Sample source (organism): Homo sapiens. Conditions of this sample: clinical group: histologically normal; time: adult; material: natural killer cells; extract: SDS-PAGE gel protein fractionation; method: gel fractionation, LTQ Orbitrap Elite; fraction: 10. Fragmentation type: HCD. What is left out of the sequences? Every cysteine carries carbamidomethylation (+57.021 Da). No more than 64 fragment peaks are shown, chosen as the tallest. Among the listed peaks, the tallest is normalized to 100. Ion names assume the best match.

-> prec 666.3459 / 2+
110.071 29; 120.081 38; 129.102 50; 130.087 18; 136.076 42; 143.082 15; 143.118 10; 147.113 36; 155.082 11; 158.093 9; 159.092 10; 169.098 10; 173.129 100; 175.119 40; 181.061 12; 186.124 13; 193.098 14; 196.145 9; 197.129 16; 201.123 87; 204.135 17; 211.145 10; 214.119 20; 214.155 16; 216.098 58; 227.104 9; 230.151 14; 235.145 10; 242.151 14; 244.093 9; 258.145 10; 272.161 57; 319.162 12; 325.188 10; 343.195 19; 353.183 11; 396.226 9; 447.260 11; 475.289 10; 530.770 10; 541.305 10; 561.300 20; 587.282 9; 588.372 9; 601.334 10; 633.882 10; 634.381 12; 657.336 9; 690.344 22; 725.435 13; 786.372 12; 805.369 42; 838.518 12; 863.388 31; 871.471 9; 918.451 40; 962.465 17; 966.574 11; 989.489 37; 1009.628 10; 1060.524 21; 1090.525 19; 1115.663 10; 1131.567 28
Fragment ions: 147.113 -> y1, 204.135 -> y2, 319.162 -> y3, 447.260 -> y4, 561.300 -> y5, 690.344 -> y6, 805.369 -> y7, 918.451 -> y8, 989.489 -> y9, 1060.524 -> y10, 530.770 -> y10++, 1131.567 -> y11, 201.123 -> b2, 272.161 -> b3, 343.195 -> b4, 129.102 -> y1-H2O, 130.087 -> y1-NH3, 186.124 -> y2-H2O, 325.188 -> b4-H2O, 396.226 -> b5-H2O, 173.129 -> a2, 657.336 -> prec-H2O++, 143.082 -> int. AA, 214.119 -> int. AAA, 216.098 -> int. EN-CO, 244.093 -> int. EN
Call: SLAAALDENKDGK
Probability: 99%
Runners-up: n/a
Theoretical neutral mass: 1330.6729 Da | Precursor error: +3.3 ppm | Explained intensity: 58% | Backbone bonds with an ion: 11 of 12 | Protein: Mitochondrial proton/calcium exchanger protein (LETM1, O95202) | Protein positions: 670-682